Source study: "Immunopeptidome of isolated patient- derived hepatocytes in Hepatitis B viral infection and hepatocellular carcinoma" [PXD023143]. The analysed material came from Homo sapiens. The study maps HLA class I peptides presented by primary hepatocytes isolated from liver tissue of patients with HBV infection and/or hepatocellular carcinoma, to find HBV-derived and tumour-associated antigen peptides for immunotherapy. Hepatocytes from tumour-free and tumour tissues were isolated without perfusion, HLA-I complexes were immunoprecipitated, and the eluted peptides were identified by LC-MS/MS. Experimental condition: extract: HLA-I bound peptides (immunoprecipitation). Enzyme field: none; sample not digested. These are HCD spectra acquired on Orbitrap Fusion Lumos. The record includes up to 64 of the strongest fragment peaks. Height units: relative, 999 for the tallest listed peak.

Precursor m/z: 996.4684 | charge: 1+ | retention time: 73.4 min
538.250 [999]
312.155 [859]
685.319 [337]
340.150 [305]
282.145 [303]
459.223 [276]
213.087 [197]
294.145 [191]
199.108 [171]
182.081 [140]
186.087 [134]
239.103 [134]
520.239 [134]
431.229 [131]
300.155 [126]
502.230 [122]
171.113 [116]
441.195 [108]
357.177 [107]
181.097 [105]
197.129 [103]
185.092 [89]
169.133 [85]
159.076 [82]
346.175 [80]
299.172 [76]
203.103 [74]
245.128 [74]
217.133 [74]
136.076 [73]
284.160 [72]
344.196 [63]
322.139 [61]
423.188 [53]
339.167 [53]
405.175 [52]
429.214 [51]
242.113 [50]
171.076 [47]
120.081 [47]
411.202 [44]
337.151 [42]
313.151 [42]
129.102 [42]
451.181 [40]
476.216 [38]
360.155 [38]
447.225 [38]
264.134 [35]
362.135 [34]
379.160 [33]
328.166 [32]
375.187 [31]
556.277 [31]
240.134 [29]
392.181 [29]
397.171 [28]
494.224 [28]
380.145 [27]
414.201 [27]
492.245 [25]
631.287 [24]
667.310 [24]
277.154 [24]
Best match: DPVFPTTGY - 99%
Chemical formula: C47H65N9O15; Theoretical neutral mass: 995.4600 Da; Mass error: +1.1 ppm; Matched intensity: 80%; Bond coverage: 7 of 8; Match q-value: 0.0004; Neutral mass: 995.461 Da; Residues whose order the peaks leave open: D1-P2
Marked peaks:
y(1) +Y: 182.08
y(2) +G: 239.10
y(3) +T: 340.15
y(4) +T: 441.20
y(5) +P: 538.25
y(6) +F: 685.32
b(2) +DP: 213.09
b(3) +V: 312.16
b(4) +F: 459.22
b(5) +P: 556.28
y(3)-H2O: 322.14
y(4)-H2O: 423.19
y(5)-H2O: 520.24
y(6)-H2O: 667.31
a(2): 185.09
a(3): 284.16
a(4): 431.23
internal TG: 159.08
internal PV-CO: 169.13
internal PT-CO: 171.11
internal PT-H2O: 181.10
internal PV: 197.13
internal PT: 199.11
internal TT: 203.10
internal FP-CO: 217.13
internal FP: 245.13
internal PTT-H2O: 282.15
internal PTT: 300.16
internal FPT-H2O: 328.17
internal PVF: 344.20
internal FPT: 346.18
internal PTTG: 357.18
internal FPTT: 447.23
imm F: 120.08
imm Y: 136.08